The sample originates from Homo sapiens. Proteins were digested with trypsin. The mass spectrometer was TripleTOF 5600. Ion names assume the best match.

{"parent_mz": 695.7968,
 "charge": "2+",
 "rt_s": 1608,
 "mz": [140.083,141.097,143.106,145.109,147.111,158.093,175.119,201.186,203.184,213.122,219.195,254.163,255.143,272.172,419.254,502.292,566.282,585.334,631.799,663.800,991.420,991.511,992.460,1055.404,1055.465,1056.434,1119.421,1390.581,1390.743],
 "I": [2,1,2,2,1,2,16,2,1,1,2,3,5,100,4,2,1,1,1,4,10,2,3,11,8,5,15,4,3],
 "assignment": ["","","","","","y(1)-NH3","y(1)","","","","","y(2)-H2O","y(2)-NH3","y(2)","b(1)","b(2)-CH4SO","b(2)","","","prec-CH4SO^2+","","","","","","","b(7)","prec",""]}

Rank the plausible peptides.
[iTRAQ8plex]-NM[Oxidation]M[Oxidation]AAC[Methylthio]DPR, probability 99%

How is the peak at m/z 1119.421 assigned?
m/z 1119.421 is identified as b(7), representing the first 7 residues (NMMAACD), charge 1+.